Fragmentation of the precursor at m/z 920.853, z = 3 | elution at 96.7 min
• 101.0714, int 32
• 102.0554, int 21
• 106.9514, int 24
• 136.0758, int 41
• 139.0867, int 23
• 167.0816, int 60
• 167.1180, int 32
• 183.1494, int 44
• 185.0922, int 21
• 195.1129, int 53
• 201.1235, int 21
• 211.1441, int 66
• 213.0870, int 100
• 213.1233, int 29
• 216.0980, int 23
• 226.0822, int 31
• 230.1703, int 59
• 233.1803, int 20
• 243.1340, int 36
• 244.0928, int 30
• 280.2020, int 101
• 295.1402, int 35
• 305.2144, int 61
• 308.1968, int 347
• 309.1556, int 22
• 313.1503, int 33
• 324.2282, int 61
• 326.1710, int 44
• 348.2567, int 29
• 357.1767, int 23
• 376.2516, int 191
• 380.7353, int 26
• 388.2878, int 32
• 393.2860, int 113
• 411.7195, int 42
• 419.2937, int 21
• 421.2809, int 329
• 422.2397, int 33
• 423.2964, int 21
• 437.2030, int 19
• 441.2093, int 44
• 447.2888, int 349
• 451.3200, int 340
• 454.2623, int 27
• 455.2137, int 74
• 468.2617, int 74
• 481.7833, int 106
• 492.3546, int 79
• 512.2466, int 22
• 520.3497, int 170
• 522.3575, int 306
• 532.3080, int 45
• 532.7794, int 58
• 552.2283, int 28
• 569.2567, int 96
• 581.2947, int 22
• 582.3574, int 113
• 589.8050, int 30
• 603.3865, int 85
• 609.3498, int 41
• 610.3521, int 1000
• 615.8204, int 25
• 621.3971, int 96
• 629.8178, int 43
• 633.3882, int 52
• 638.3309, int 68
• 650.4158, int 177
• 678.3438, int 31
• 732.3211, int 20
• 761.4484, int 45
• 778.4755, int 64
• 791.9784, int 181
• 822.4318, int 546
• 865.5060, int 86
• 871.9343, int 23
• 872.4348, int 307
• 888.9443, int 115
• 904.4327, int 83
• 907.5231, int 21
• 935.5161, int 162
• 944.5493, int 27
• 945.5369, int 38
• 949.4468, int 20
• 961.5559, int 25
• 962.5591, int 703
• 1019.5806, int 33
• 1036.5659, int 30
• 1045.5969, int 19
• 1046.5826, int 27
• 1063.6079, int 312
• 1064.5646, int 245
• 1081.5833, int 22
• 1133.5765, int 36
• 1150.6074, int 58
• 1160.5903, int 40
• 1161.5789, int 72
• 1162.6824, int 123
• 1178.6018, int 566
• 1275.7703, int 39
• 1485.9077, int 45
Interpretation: (+304.21)-AAYPDLENPPLLVTPSQQAK(+304.21)
Confidence: 99%
Other contenders: nothing close
Elemental formula: C113[13C]14H204N26[15N]4O37
Calculated mass: 2759.5355 Da
Cleavages seen: 17 of 19
Organism: Homo sapiens
Order taken from the database: P4-D5, P10-L11
Peak annotations:
y1	451.3200
y2	522.3575
y3	650.4158
y4	778.4755
y5	865.5060
y6	962.5591
y6^2+	481.7833
y7	1063.6079
y7^2+	532.3080
y8	1162.6824
y9	1275.7703
y11	1485.9077
y12^2+	791.9784
b1	376.2516
b2	447.2888
b3	610.3521
b5	822.4318
b6	935.5161
b7	1064.5646
b8	1178.6018
y3-17	633.3882
y4-17	761.4484
y6-18	944.5493
y6-17	945.5369
y7-18	1045.5969
y7-17	1046.5826
y15-17^2+	961.5559
b8-18	1160.5903
b8-17	1161.5789
a1	348.2567
a2	419.2937
a3	582.3574
a6	907.5231
a7	1036.5659
a8	1150.6074
internal PS-18	167.0816
internal PP-28	167.1180
internal PL-28	183.1494
internal PS	185.0922
internal PP	195.1129
internal VT	201.1235
internal PL	211.1441
internal PD	213.0870
internal SQ	216.0980
internal EN-18	226.0822
internal LE	243.1340
internal EN	244.0928
internal PSQ-18	295.1402
internal PPL	308.1968
internal NPP	309.1556
internal PSQ	313.1503
internal PLL	324.2282
internal PDL	326.1710
internal LEN	357.1767
internal PPLL	421.2809
internal NPPL	422.2397
internal PLLV	423.2964
internal PSQQ	441.2093
internal PDLE	455.2137
internal PSQQA	512.2466
internal PPLLV	520.3497
internal PDLEN	569.2567
internal PPLLVT	621.3971
Q immonium	101.0714
E immonium	102.0554
Y immonium	136.0758
intact tag	305.2144

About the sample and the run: Host proteins cross-linked to influenza A haemagglutinin were knocked down by siRNA in A549 cells, and the effect on the host proteome and on haemagglutinin glycosylation after infection was measured. Full proteome and glycopeptide-enriched samples were TMT-labelled, pooled and pre-fractionated before LC-MS/MS; these runs are full-proteome fractions of one TMT set. Sample details: organism: Homo sapiens; influenza A virus; strain: A549; material: cells; fraction: F14. Proteolytic enzyme: trypsin. For these spectra the fragmentation method was HCD.